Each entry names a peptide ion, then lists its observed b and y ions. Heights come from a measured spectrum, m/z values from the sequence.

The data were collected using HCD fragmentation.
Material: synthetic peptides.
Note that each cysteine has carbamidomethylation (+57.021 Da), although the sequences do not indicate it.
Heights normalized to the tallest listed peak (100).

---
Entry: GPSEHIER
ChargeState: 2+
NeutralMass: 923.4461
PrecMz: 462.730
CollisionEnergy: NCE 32
peaks:
  155.081: 34  # b2
  175.119: 35  # y1
  242.114: 17  # b3
  277.656: 13  # y4^2
  304.162: 14  # y2
  417.246: 26  # y3
  434.220: 39  # y7^2
  508.215: 12  # b5
  554.305: 60  # y4
  683.347: 45  # y5
  770.379: 100  # y6

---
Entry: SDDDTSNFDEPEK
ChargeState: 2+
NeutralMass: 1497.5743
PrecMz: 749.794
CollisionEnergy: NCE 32
peaks:
  147.113: 14  # y1
  203.066: 48  # b2
  276.155: 8  # y2
  318.093: 26  # b3
  373.208: 100  # y3
  433.120: 13  # b4
  502.251: 18  # y4
  534.168: 9  # b5
  617.278: 21  # y5
  621.200: 2  # b6
  764.346: 21  # y6
  878.389: 22  # y7
  882.311: 2  # b8
  965.421: 44  # y8
  1066.469: 23  # y9
  1181.496: 11  # y10
  1296.523: 11  # y11

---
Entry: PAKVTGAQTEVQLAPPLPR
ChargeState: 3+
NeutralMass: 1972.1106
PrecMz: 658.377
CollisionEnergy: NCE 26
peaks:
  272.172: 4  # y2
  290.184: 33  # y5^2
  297.192: 6  # b3
  325.703: 1  # y6^2
  396.261: 1  # b4
  446.274: 4  # y8^2
  482.309: 8  # y4
  492.261: 14  # b10^2
  495.808: 1  # y9^2
  497.308: 2  # b5
  541.796: 11  # b11^2
  554.330: 1  # b6
  579.361: 100  # y5
  605.825: 23  # b12^2
  625.367: 8  # b7
  650.398: 39  # y6
  662.367: 14  # b13^2
  697.886: 14  # b14^2
  753.425: 5  # b8
  763.482: 24  # y7
  854.473: 1  # b9
  891.541: 21  # y8
  983.516: 7  # b10
  990.609: 7  # y9
  1082.584: 7  # b11
  1210.643: 5  # b12
  1394.764: 7  # b14

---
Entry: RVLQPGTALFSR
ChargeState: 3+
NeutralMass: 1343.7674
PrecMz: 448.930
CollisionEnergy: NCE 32
peaks:
  175.119: 19  # y1
  205.113: 2  # y3^2
  249.163: 8  # b4^2
  256.177: 20  # b2
  261.655: 3  # y4^2
  262.151: 13  # y2
  297.690: 1  # b5^2
  326.200: 2  # b6^2
  369.261: 60  # b3
  376.724: 3  # b7^2
  409.219: 61  # y3
  424.735: 5  # y8^2
  497.319: 100  # b4
  522.303: 58  # y4
  593.341: 35  # y5
  651.394: 12  # b6
  694.388: 25  # y6
  751.410: 17  # y7
  752.441: 10  # b7
  823.478: 8  # b8
  848.462: 19  # y8

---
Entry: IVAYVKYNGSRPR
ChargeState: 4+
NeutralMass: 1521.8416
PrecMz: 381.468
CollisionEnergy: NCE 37
peaks:
  175.119: 89  # y1
  213.160: 10  # b2
  272.172: 38  # y2
  286.667: 6  # y5^2
  343.688: 15  # y6^2
  425.220: 66  # y7^2
  489.267: 100  # y8^2
  538.802: 66  # y9^2
  572.326: 12  # y5
  620.333: 25  # y10^2
  626.346: 7  # b11^2
  655.852: 10  # y11^2
  686.369: 19  # y6
  849.433: 21  # y7
  977.528: 6  # y8

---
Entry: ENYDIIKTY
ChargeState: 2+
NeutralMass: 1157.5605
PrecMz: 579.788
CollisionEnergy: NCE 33
peaks:
  182.081: 43  # y1
  244.093: 44  # b2
  283.129: 45  # y2
  407.156: 4  # b3
  411.224: 100  # y3
  458.245: 2  # y7^2
  522.183: 13  # b4
  524.308: 45  # y4
  635.267: 9  # b5
  637.392: 21  # y5
  748.351: 1  # b6
  752.419: 28  # y6
  915.482: 13  # y7
  977.494: 5  # b8
  1029.525: 1  # y8

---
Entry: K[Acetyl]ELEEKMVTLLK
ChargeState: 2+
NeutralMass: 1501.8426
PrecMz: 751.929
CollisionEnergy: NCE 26
peaks:
  147.113: 51  # y1
  260.197: 64  # y2
  300.155: 92  # b2
  373.281: 25  # y3
  413.239: 51  # b3
  474.329: 34  # y4
  542.282: 24  # b4
  565.792: 25  # b9^2
  602.354: 65  # y10^2
  622.334: 31  # b10^2
  666.876: 10  # y11^2
  671.325: 48  # b5
  678.876: 24  # b11^2
  704.438: 25  # y6
  832.532: 32  # y7
  930.460: 8  # b7
  961.575: 55  # y8
  1029.529: 36  # b8
  1090.618: 68  # y9
  1130.576: 37  # b9
  1203.702: 100  # y10
  1243.660: 49  # b10
  1356.744: 53  # b11

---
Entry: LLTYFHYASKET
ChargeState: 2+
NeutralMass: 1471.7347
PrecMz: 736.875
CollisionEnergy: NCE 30
peaks:
  120.066: 11  # y1
  227.175: 100  # b2
  249.108: 10  # y2
  328.223: 46  # b3
  377.203: 20  # y3
  418.201: 7  # y7^2
  464.235: 19  # y4
  491.286: 4  # b4
  491.735: 9  # y8^2
  535.272: 17  # y5
  573.267: 15  # y9^2
  612.824: 7  # b10^2
  623.791: 60  # y10^2
  638.355: 4  # b5
  677.346: 60  # b11^2
  680.333: 31  # y11^2
  698.336: 42  # y6
  775.414: 21  # b6
  835.394: 46  # y7
  938.477: 16  # b7
  982.463: 30  # y8
  1009.514: 21  # b8
  1096.546: 14  # b9
  1145.526: 25  # y9
  1224.641: 14  # b10
  1246.574: 59  # y10
  1359.658: 5  # y11

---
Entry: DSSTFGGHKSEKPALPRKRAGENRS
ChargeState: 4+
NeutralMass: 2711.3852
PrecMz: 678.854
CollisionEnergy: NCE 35
peaks:
  106.050: 10  # y1
  203.066: 15  # b2
  376.194: 10  # y3
  484.611: 25  # y13^3
  527.310: 25  # y14^3
  599.334: 25  # y16^3
  631.294: 5  # b12^2
  642.033: 35  # y17^3
  642.368: 25  # y11^2
  687.719: 15  # y18^3
  706.726: 20  # y19^3
  725.733: 100  # y20^3
  726.413: 80  # y13^2
  774.756: 60  # y21^3
  808.439: 30  # y22^3
  837.449: 35  # y23^3
  898.498: 5  # y16^2